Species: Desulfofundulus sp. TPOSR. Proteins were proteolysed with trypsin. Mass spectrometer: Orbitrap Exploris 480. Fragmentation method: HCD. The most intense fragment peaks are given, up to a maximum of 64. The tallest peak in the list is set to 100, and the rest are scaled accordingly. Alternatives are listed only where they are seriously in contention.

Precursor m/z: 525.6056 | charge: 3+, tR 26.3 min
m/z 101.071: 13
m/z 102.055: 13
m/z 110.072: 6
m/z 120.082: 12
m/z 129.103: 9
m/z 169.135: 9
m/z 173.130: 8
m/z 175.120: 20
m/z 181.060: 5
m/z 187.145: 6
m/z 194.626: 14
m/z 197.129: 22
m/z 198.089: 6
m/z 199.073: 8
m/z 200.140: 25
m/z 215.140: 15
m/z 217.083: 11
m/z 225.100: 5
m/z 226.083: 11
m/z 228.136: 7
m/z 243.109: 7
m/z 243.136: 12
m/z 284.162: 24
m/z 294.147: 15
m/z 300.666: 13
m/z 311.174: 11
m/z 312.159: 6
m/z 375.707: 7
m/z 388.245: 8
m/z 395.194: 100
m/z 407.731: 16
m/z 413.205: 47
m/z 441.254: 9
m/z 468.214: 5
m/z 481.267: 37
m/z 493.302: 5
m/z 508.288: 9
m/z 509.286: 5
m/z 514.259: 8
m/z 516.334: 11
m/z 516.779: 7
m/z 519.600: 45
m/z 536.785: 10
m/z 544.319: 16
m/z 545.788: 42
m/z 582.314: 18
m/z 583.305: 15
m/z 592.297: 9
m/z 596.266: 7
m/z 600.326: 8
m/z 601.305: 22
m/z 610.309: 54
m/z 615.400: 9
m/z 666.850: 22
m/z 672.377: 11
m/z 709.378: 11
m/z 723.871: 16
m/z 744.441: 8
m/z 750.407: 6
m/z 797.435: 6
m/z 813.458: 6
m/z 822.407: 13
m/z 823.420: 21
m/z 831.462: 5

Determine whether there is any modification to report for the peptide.
Modifications to report: none.

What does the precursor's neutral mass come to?
The value is 1573.795 Da, the product of (m/z − 1.00728) and 3.

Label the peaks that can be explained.
175.120 y1 +R, 388.245 y3 +GR, 194.626 y3^2, 600.326 y5 +PD, 300.666 y5^2, 407.731 y7^2 +TL, 481.267 y8^2 +F, 545.788 y9^2 +E, 610.309 y10^2 +E, 666.850 y11^2 +I, 723.871 y12^2 +N, 243.109 b2 +QN, 243.136 y4-18^2, 582.314 y5-18, 583.305 y5-17, 797.435 y7-17, 536.785 y9-18^2, 601.305 y10-18^2, 225.100 b2-18, 226.083 b2-17, 468.214 b4-17, 596.266 b5-18, 101.071 a1, 519.600 precursor-18^3, 187.145 int TL-28, 197.129 int TL-18, 200.140 int NI-28, 215.140 int TL, 228.136 int NI, 102.055 immonium E, 120.082 immonium F

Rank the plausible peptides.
{"QNIEEFTLPDGRR": "very strong, 99%"}

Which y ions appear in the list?
y1, y3, y5, y7, y8, y9, y10, y11 and y12.

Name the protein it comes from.
Adenosylhomocysteinase (ahcY, A0A6N7IP92, Desulfofundulus thermobenzoicus), residues 317 to 329; it is shared, with other genes numbering 1.

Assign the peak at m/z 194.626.
m/z 194.626 is due to y3^2, that is, the last 3 residues (GRR), charge 2+.